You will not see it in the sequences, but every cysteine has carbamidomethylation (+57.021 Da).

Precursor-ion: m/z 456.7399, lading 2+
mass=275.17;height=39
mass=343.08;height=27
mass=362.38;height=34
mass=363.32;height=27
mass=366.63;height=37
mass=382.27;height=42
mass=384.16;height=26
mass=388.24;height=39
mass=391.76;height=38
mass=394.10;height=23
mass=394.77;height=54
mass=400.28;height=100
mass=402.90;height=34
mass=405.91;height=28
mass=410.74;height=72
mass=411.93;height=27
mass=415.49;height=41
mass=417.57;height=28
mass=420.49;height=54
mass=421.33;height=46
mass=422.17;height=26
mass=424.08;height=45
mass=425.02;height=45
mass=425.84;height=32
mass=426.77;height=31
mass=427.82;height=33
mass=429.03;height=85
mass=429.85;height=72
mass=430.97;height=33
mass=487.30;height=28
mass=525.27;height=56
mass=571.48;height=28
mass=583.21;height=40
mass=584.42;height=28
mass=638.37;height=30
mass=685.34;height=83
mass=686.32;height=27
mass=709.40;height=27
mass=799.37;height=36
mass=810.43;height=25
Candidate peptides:
1. LNCHIAGK	firm, 99%
Mass error: +0.6 ppm
Share of listed intensity explained: 29%
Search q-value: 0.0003
Taxon: Mesomycoplasma hyopneumoniae
Neutral mass: 911.465 Da
Peaks accounted for:
275.17 → y_3 +AGK
388.24 → y_4 +I
525.27 → y_5 +H
685.34 → y_6 +C
343.08 → y_6++
799.37 → y_7 +N
400.28 → y_7++
638.37 → b_5
709.40 → b_6 +A
686.32 → y_6 13C

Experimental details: Species in the dataset: Mesomycoplasma hyopneumoniae 232 and Mycoplasma feriruminatoris. Experimental condition: strain: 232; material: cells; medium: Hayflick medium without glucose with 0.5% sodium pyruvate; time: 48 h growth. Enzyme used for proteolysis: trypsin. Mass spectrometer: LTQ Orbitrap Velos. Fragmentation method: CID. The fragment scans are low resolution (about ±0.5 m/z).